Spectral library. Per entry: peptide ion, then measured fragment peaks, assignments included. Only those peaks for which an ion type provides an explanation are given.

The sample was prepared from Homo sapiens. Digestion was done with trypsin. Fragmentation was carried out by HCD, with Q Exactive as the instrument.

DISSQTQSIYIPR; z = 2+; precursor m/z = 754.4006
136.078: I = 257 <Y immonium>;
175.121: I = 472 <y1>;
201.126: I = 902 <a2>;
229.121: I = 366 <b2>;
272.176: I = 1000 <y2>;
548.332: I = 424 <y4>;
748.443: I = 386 <y6>;
876.501: I = 423 <y7>;
977.552: I = 602 <y8>;
1105.619: I = 219 <y9>;
1279.682: I = 328 <y11>
Assignment confidence: 0.99

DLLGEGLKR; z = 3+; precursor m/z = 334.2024
84.045: I = 70 <E-H2O immonium>;
84.082: I = 56 <K-NH3 immonium>;
86.097: I = 1000 <L/I immonium>;
88.040: I = 58 <a1>;
102.056: I = 59 <E immonium>;
171.115: I = 71 <internal LG>;
175.121: I = 92 <y1>;
201.126: I = 625 <a2>;
229.121: I = 59 <b2>;
237.166: I = 40 <y4^2>;
292.683: I = 50 <y5-H2O^2>;
330.199: I = 233 <y6^2>;
386.741: I = 199 <y7^2>;
473.326: I = 105 <y4>;
602.366: I = 50 <y5>;
659.390: I = 171 <y6>
Assignment confidence: 0.99

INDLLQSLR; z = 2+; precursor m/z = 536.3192
86.097: I = 1000 <L/I immonium>;
88.040: I = 71 <D immonium>;
175.121: I = 202 <y1>;
228.137: I = 55 <b2>;
288.206: I = 66 <y2>;
343.165: I = 141 <b3>;
503.298: I = 121 <y4>;
616.386: I = 194 <y5>;
729.464: I = 98 <y6>;
844.493: I = 189 <y7>;
958.544: I = 157 <y8>
Assignment confidence: 0.99